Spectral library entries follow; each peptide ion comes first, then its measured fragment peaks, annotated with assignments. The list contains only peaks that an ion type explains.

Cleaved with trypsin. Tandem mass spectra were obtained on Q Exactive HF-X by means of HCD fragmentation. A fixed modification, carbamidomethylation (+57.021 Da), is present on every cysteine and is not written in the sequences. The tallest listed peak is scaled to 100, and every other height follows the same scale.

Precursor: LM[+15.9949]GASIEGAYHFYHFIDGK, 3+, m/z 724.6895
110.073: 22 H immonium / 120.083: 17 F immonium / 129.104: 29 y1-18 / 136.078: 20 Y immonium / 147.115: 23 y1 / 197.131: 47 b2-64
204.137: 64 y2 / 216.100: 12 GAS internal / 254.153: 16 b3-64 / 261.130: 50 b2 / 272.164: 10 ASI internal / 276.106: 11 M[+15.9949]GA internal
318.153: 31 b3 / 319.165: 47 y3 / 361.194: 10 a4 / 389.189: 11 b4 / 432.253: 18 y4 / 579.323: 19 y5
582.294: 12 y9^2 / 703.356: 17 precursor-64^3 / 716.387: 17 y6 / 727.854: 25 y12^2 / 783.871: 9 y13-17^2 / 792.378: 28 y13^2
848.920: 16 y14^2 / 879.448: 19 y7 / 892.434: 45 y15^2 / 927.958: 10 y16^2 / 947.471: 12 y17-18^2 / 956.470: 100 y17^2
997.990: 9 y18-64^2 / 1026.516: 18 y8 / 1029.991: 12 y18^2 / 1326.646: 12 y10
Estimated probability: 99%

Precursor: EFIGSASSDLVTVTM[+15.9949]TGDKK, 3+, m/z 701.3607
120.083: 24 F immonium / 129.104: 47 y1-18 / 130.088: 18 y1-17 / 147.115: 47 y1 / 171.115: 9 IG internal / 201.126: 9 VT internal
244.132: 17 DK internal / 249.127: 100 a2 / 259.111: 23 b2-18 / 275.211: 16 y2 / 277.122: 73 b2 / 372.197: 19 b3-18
429.217: 8 b4-18 / 548.311: 8 y5 / 695.353: 8 precursor-18^3 / 705.869: 12 y13^2 / 749.387: 33 y14^2 / 784.906: 24 y15^2
796.399: 31 y7 / 824.936: 17 y17-64^2 / 828.422: 26 y16^2 / 847.925: 16 y17-18^2 / 856.933: 100 y17^2 / 881.474: 8 y18-64^2
895.469: 18 y8 / 913.475: 33 y18^2 / 932.515: 12 y9-64 / 996.515: 58 y9 / 1095.588: 26 y10 / 1208.674: 9 y11
Estimated probability: 99%

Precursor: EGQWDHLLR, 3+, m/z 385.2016
101.073: 18 Q immonium / 102.057: 9 a1 / 110.073: 18 H immonium / 159.094: 36 W immonium / 169.063: 59 b2-18 / 175.121: 34 y1
186.090: 27 GQ internal / 225.102: 7 DH-28 internal / 253.096: 17 DH internal / 269.680: 58 y4^2 / 288.207: 38 y2 / 297.123: 19 b3-18
318.189: 16 y5-18^2 / 327.194: 73 y5^2 / 401.292: 53 y3 / 411.722: 53 y6-17^2 / 420.235: 31 y6^2 / 475.259: 6 y7-18^2
475.752: 100 y7-17^2 / 504.263: 13 y8-17^2 / 512.776: 6 y8^2 / 538.354: 26 y4 / 653.382: 30 y5
Estimated probability: 99%

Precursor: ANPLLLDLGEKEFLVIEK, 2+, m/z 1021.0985
120.083: 18 F immonium / 129.104: 24 y1-18 / 130.088: 10 y1-17 / 147.115: 32 y1 / 183.151: 15 PL-28 internal / 186.090: 28 b2
211.147: 31 PL internal / 258.148: 30 y2-18 / 276.159: 36 y2 / 283.144: 45 b3 / 324.232: 31 PLL internal / 368.233: 36 a4
379.202: 12 b4-17 / 389.245: 59 y3 / 396.229: 68 b4 / 488.312: 24 y4 / 492.289: 29 b5-17 / 509.314: 50 b5
552.347: 33 PLLLD internal / 601.401: 12 y5 / 605.377: 11 b6-17 / 622.403: 24 b6 / 737.426: 15 b7 / 748.464: 11 y6
766.946: 9 y13^2 / 823.488: 12 y14^2 / 850.516: 13 b8 / 907.530: 9 b9 / 928.555: 100 y16^2 / 1191.676: 42 y10
1304.763: 31 y11 / 1419.791: 39 y12 / 1532.879: 47 y13 / 1553.883: 9 b14 / 1645.957: 18 y14 / 1652.946: 11 b15
Estimated probability: 99%